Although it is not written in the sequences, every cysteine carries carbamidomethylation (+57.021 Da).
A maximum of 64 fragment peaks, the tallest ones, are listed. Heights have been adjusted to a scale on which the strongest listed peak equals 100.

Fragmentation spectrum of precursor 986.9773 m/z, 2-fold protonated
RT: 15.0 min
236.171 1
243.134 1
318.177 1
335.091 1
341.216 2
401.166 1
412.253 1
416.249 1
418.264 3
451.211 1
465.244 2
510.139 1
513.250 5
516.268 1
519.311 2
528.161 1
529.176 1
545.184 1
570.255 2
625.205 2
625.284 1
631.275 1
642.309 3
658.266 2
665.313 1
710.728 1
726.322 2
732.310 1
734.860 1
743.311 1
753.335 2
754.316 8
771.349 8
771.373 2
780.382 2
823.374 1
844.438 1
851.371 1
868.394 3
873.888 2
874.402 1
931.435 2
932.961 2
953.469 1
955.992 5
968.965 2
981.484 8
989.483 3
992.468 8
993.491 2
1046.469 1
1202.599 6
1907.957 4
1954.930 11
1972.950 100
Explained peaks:
* 418.26 = y4
* 519.31 = y5 +T
* 780.38 = y7 +M[Oxidation]N
* 992.47 = y9 +PD
* 1202.60 = y11 +PL
* 873.89 = y16++
* 341.22 = b3 +LLN
* 642.31 = b6 +GDE
* 771.35 = b7 +E
* 868.39 = b8 +P
* 981.48 = b9 +L
* 625.28 = b6-NH3
* 753.34 = b7-H2O
* 754.32 = b7-NH3
* 851.37 = b8-NH3
* 1972.95 = parent
* 570.26 = internal PLPDM[Oxidation]
Assignment: LLNGDEEPLPDM[Oxidation]NTGITK
Probability: 99%
Modified residues: oxidation on M12
Calculated monoisotopic mass: 1971.9459 Da
Explained intensity: 69%
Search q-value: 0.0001
Taxon: Saccharomyces cerevisiae
Measured neutral mass: 1971.940 Da
Order taken from the database: G4-E6, P10-D11, M12-N13, G15-K18

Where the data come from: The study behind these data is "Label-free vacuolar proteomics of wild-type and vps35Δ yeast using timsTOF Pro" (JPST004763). The sample is from Saccharomyces cerevisiae. The sample: strain: BY4741; material: isolated vacuoles; genotype: vps35 deletion; time: stationary phase. Enzyme: trypsin. MS used: timsTOF Pro.